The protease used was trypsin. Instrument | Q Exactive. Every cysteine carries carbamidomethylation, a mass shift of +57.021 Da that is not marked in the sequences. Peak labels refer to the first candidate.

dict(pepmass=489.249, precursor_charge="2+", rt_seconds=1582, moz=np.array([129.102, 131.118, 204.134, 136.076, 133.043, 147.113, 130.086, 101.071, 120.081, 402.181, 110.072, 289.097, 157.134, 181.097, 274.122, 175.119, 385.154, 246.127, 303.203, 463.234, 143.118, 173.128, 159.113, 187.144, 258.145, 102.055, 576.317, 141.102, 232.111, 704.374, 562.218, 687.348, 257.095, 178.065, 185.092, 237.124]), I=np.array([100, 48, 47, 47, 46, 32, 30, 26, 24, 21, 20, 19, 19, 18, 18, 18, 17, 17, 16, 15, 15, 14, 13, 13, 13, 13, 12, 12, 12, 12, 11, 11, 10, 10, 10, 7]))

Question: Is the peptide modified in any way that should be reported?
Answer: No modifications to list.

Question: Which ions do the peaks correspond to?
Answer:
101.071: imm Q
129.102: y1-H2O+
130.086: y1-NH3+
133.043: imm C(cam)
147.113: y1+
204.134: y2+
246.127: a2+
274.122: b2+
303.203: y3+
385.154: b3-NH3+
402.181: b3+
463.234: y4+
576.317: y5+
687.348: y6-NH3+
704.374: y6+

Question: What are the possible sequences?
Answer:
  LCQLCVGK | 0.99

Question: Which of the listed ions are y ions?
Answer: y1, y2, y3, y4, y5 and y6.

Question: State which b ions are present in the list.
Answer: b2 and b3.